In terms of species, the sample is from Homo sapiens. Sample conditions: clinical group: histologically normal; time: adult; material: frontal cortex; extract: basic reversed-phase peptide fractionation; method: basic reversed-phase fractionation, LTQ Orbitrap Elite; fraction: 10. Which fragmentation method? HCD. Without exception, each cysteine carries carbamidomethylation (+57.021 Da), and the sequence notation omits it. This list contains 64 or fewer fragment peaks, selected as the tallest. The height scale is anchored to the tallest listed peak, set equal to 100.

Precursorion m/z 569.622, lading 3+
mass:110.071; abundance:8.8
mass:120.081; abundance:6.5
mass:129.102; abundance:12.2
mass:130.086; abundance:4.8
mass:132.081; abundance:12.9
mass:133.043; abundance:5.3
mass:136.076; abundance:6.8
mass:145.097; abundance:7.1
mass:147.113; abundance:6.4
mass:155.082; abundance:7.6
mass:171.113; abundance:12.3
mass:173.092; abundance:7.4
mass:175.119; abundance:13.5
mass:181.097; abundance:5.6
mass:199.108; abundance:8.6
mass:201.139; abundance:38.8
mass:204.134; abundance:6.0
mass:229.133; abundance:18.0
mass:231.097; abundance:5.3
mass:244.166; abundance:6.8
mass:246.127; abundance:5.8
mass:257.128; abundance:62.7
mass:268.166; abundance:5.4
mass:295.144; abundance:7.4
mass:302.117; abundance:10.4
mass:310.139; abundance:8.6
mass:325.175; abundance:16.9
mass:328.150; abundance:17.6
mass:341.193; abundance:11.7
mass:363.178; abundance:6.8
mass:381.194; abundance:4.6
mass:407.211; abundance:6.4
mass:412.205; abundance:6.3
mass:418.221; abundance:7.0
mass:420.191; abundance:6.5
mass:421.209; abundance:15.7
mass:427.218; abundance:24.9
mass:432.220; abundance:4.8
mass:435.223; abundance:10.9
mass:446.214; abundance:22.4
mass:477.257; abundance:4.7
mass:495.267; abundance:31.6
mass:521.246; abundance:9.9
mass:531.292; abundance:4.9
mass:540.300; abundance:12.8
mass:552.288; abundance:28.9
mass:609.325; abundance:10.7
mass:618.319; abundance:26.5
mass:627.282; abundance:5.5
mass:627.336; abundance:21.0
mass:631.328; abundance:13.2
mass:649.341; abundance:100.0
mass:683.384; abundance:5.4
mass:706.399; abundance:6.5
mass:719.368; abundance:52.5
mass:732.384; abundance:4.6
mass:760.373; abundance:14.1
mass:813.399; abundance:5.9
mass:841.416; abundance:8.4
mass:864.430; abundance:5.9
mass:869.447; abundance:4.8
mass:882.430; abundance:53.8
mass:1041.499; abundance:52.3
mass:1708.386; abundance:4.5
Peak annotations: 147.113: y1 +K, 204.134: y2 +G, 341.193: y3 +H, 495.267: y5 +PG, 552.288: y6 +G, 649.341: y7 +P, 325.175: y7^2, 199.108: b2 +PT, 328.150: b3 +E, 427.218: b4 +V, 540.300: b5 +L, 627.336: b6 +S, 129.102: y1-H2O, 130.086: y1-NH3, 760.373: y8-NH3, 181.097: b2-H2O, 310.139: b3-H2O, 609.325: b6-H2O, 841.416: b8-H2O, 1041.499: b10-NH3, 171.113: a2, 145.097: TA-CO internal, 155.082: PG internal, 173.092: TA internal, 231.097: TE internal, 446.214: PGPGH internal, 110.071: immonium H
Likeliest peptide: PTEVLSMTAQPGPGHGK [confident]
Modified residues: none
Calculated mass: 1705.8458 Da
Order not fixed by the main ion series: P1-T2, M7-Q10, P13-G14